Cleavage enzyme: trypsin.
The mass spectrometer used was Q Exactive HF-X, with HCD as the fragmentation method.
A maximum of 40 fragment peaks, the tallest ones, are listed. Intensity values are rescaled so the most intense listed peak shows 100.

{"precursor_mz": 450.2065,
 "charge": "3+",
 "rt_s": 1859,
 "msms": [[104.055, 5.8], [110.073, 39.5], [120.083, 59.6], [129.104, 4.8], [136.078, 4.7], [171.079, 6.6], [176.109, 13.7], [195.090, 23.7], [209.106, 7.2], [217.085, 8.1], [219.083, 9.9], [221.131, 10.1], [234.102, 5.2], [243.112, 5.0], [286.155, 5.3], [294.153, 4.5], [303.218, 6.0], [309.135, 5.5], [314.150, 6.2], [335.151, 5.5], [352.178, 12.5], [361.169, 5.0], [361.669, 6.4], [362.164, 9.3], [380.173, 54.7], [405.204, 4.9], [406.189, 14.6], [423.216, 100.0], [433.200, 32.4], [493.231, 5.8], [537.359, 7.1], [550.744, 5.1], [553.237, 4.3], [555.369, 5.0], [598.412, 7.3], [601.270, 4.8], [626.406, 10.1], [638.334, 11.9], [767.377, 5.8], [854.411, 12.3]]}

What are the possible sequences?
FTDMSEGYDRK
Match probability: 0.99

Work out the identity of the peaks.
104.055 imm(M), 120.083 imm(F), 129.104 y1-H2O, 136.078 imm(Y), 221.131 a2, 303.218 y2, 493.231 y8 2+, 550.744 y9 2+, 601.270 y10 2+, 638.334 y5, 767.377 y6, 854.411 y7

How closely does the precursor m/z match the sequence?
Taking 450.1994 as the calculated m/z, the error equals +15.7 ppm.

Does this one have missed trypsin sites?
1 skipped, after R10.

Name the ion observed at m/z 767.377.
m/z 767.377 is assigned as y6, that is, the last 6 residues (EGYDRK), charge 1+.

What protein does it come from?
Purine nucleoside phosphorylase (CKN69_05980, A0A7Z8G4G9, Carnobacterium divergens), residues 155 to 165; number of other genes with the same peptide: 1.